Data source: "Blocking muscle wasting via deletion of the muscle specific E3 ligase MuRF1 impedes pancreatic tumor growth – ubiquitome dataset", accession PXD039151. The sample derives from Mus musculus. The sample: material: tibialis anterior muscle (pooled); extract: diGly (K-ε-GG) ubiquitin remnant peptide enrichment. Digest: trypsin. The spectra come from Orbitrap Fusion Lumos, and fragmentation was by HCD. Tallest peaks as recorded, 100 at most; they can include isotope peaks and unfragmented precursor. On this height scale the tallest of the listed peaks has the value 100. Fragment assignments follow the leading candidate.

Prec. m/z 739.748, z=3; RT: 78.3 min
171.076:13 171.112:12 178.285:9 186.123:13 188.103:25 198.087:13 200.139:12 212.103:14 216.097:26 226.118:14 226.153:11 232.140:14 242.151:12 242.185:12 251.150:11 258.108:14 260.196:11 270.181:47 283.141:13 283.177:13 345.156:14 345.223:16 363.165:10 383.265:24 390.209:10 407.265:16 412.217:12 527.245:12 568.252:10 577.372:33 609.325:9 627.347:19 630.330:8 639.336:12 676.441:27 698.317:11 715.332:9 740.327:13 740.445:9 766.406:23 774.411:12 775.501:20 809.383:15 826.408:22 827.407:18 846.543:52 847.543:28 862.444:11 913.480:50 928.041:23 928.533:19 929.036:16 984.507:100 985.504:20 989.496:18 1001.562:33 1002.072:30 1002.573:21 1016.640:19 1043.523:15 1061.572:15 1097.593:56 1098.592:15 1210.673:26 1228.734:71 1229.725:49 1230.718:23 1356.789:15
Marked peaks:
m/z 260.196: y2
m/z 407.265: y3
m/z 577.372: y5
m/z 676.441: y6
m/z 775.501: y7
m/z 846.543: y8
m/z 1016.640: y10
m/z 1228.734: y12
m/z 1356.789: y13
m/z 928.041: y18²⁺
m/z 1001.562: y19²⁺
m/z 216.097: b2
m/z 363.165: b3
m/z 989.496: b9
m/z 242.185: y2-H2O
m/z 198.087: b2-H2O
m/z 345.156: b3-H2O
m/z 715.332: b7-H2O
m/z 188.103: a2
m/z 242.151: GIA internal
m/z 258.108: GEA internal
m/z 270.181: AVV internal
m/z 383.265: IAVV internal
m/z 847.543: y8 M+1
m/z 1002.072: y19²⁺ M+1
m/z 1002.573: y19²⁺ M+2
Peptide call: NTFGEALKQPDGIAVVGIFLK
Confidence: near certain
Mods: none
Theoretical neutral mass: 2216.2205 Da
Intensity explained: 44%
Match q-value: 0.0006
Protein's organism: Mus musculus
Order not shown by the fragments: N1-T2, G4-K8, P10-D11, G12-I13, G17-I18, L20-K21